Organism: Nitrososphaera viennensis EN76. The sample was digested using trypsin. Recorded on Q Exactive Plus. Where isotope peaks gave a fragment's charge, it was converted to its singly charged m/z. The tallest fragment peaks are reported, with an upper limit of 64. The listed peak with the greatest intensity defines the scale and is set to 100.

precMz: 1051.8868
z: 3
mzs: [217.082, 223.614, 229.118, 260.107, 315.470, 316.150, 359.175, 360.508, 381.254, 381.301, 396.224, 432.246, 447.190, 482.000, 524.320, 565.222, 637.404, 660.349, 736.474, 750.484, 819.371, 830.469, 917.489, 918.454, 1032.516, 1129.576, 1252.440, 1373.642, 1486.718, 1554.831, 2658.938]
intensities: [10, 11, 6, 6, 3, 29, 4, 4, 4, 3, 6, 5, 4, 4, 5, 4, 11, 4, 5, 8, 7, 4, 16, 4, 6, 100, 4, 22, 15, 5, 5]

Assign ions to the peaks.
- 217.082: b2
- 229.118: int EV
- 260.107: int MQ
- 316.150: b3
- 359.175: int VMQ
- 396.224: int PNIA
- 432.246: y4
- 447.190: b4
- 660.349: y6
- 819.371: b7
- 830.469: y8
- 917.489: y9
- 918.454: b8
- 1032.516: y10
- 1129.576: y11
- 1373.642: y13
- 1486.718: y14
- 1554.831: b14

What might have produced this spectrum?
- SEVMQMLVLKPNIAILDEPDSGLDIDAVK (0.99)

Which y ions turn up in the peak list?
y4, y6, y8, y9, y10, y11, y13 and y14.